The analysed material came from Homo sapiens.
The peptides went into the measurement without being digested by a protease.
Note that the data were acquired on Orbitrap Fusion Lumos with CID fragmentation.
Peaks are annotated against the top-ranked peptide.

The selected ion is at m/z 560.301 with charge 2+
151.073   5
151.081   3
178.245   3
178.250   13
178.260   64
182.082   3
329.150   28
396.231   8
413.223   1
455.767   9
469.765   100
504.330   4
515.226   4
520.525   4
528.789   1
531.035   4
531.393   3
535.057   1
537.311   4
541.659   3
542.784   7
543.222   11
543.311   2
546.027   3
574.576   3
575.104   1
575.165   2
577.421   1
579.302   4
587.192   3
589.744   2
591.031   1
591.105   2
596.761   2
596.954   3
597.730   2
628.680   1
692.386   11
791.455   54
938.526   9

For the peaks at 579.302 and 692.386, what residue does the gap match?
gap=113.084; residue=leucine or isoleucine (L/I); residue mass=113.084

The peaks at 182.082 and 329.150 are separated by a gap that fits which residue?
The distance between the peaks is 147.068, which fits the residue mass of phenylalanine (F), 147.068.

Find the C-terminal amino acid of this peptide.
That is tyrosine (Y).

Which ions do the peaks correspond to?
182.08 = y1 +Y, 329.15 = y2 +F, 579.30 = b5, 692.39 = b6 +I, 791.46 = b7 +V, 396.23 = b7²⁺, 938.53 = b8 +F, 469.77 = b8²⁺

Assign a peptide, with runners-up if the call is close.
GHRLDIVFY, probability 0.99

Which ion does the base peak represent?
mz=469.765; ion=b8²⁺; description=the first 8 residues (GHRLDIVF), charge 2+

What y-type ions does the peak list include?
y1 and y2.

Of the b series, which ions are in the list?
b5, b6, b7 and b8.